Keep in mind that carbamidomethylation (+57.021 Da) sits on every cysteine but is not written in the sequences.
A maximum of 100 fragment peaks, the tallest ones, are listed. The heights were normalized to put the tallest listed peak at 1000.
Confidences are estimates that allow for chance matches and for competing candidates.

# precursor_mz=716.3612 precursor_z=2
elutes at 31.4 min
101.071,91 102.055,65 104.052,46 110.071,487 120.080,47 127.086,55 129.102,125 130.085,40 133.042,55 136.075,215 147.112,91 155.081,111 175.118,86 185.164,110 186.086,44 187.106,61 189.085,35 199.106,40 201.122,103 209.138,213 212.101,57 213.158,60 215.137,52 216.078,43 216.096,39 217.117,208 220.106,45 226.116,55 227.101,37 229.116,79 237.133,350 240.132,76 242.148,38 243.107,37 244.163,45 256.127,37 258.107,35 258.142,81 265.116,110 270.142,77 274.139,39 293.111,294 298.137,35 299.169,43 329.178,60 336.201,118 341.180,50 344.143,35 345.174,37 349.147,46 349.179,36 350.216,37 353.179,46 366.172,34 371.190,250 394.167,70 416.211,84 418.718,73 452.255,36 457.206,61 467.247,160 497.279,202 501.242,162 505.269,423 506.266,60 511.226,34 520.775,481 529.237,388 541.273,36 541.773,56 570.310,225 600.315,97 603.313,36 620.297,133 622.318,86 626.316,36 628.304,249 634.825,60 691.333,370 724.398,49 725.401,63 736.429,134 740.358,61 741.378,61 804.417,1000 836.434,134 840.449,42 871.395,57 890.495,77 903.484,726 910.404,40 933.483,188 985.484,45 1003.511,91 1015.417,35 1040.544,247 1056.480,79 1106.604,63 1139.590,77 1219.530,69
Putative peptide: YEVHVLADGVSSR, 99%
Modified residues: none
Precursor error: -5.3 ppm
Explained intensity: 60%
Cleavages seen: 10 of 12
Protein match: Isochorismatase domain-containing protein 1-like (LOC116298467, A0A6P8I4K3)
Residues the ladder does not order: G9-V10
Annotation: 804.417 (y8), 903.484 (y9), 110.071 (H immonium), 520.775 (y10++), 505.269 (y5), 529.237 (b4), 691.333 (y7), 237.133 (int VH), 293.111 (b2), 628.304 (b5), 1040.544 (y10), 570.310 (y11++), 136.075 (Y immonium), 209.138 (int VH-CO), 501.242 (a4), 620.297 (y6), 336.201 (int VHV), 185.164 (int VL-CO), 265.116 (a2), 201.122 (int EV-CO), 175.118 (y1), 229.116 (int EV), 102.055 (E immonium), 187.106 (int VS), 213.158 (int VL), 634.825 (y12++), 274.139 (int VSS), 350.216 (int HVL), 256.127 (int VSS-H2O), 626.316 (y12-NH3++), 349.179 (y3), 366.172 (int EVH), 511.226 (b4-H2O)

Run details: In terms of species, the sample is from Actinia fragacea. Sample conditions: extract: SDT buffer protein extract, trypsin digest. Digested with trypsin. MS instrument: Q Exactive HF | fragmentation: HCD.